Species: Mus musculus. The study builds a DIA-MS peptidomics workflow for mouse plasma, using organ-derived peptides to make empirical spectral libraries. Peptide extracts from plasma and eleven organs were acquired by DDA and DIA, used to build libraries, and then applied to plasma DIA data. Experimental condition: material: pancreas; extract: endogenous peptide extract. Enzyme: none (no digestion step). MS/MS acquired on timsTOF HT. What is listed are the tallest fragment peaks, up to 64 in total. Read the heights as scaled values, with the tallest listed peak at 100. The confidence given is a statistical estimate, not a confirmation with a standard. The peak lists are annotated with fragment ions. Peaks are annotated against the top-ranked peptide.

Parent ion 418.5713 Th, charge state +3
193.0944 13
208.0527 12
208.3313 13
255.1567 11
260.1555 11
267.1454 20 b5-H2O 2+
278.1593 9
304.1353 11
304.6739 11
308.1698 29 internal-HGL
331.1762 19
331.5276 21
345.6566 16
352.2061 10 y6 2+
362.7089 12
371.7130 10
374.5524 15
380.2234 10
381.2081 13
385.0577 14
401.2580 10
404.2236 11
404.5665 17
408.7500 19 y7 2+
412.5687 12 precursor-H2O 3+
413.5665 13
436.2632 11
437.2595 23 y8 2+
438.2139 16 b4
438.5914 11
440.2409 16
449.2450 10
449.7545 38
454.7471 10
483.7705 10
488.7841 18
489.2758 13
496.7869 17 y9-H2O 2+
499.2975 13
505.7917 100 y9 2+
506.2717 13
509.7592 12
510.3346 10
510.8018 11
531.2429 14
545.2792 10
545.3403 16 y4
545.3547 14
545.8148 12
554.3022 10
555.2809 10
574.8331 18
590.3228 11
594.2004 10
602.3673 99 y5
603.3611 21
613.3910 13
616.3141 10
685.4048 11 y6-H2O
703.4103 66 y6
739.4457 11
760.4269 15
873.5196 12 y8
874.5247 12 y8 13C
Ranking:
1. DKHGLTGKREL (prob. 99%)
Mods: none
Formula: C53H92N18O17
Monoisotopic mass: 1252.6888 Da
Mass error: +2.6 ppm
Share of listed intensity explained: 42%
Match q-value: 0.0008
Organism: Mus musculus
Neutral mass: 1252.692 Da